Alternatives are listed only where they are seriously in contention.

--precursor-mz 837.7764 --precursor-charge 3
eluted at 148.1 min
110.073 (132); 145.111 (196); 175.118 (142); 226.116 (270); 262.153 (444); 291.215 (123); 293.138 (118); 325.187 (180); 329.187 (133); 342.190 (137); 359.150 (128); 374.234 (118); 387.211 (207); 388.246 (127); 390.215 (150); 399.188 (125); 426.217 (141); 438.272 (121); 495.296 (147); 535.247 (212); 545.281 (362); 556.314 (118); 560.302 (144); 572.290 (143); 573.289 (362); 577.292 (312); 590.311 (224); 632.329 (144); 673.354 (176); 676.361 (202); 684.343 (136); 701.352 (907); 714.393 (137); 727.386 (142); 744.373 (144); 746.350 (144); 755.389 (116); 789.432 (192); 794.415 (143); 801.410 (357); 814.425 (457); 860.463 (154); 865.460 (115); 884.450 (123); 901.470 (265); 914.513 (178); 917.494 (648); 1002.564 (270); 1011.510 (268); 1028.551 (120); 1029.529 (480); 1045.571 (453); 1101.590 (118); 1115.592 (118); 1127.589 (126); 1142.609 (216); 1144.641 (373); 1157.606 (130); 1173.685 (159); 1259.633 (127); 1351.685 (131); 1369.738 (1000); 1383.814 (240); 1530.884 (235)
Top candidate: [iTRAQ4plex]-NAGWQLSQIPQVQGALVSLDSR (confidence 99%)
Molecular formula: C107[13C]3H179N32[15N]O34; Theoretical neutral mass: 2510.3363 Da; Share of listed intensity explained: 55%; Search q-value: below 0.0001; Source protein: Penicillin-binding protein 1A (DN052_14710, A0A2W1KKE8); Organism: Acidithiobacillus ferrooxidans; Residues whose order the peaks leave open: N1-G3, P10-Q11, G14-A15, S18-D20
Ions assigned:
| m/z | ion |
|---|---|
| 145.111 | intact tag |
| 175.118 | y_1 |
| 262.153 | y_2 |
| 325.187 | int(PQV) |
| 387.211 | b_3 |
| 438.272 | int(IPQV) |
| 573.289 | b_4 |
| 577.292 | y_5 |
| 673.354 | a_5 |
| 676.361 | y_6 |
| 701.352 | b_5 |
| 789.432 | y_7 |
| 814.425 | b_6 |
| 884.450 | b_7-NH3 |
| 901.470 | b_7 |
| 917.494 | y_9 |
| 1011.510 | b_8-H2O |
| 1028.551 | y_10-NH3 |
| 1029.529 | b_8 |
| 1045.571 | y_10 |
| 1127.589 | y_11-NH3 |
| 1142.609 | b_9 |
| 1144.641 | y_11 |
| 1369.738 | y_13 |

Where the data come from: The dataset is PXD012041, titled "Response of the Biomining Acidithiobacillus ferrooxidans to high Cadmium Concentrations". The sample originates from Acidithiobacillus ferrooxidans ATCC 53993. Recorded for this sample: strain: ATCC 53993; material: cells; itraq mix: control (114), adapted to 100 mM CdSO4 (115), 60 min shock in 75 mM CdSO4 (116). Digestion: trypsin. Spectra were acquired on TripleTOF 5600.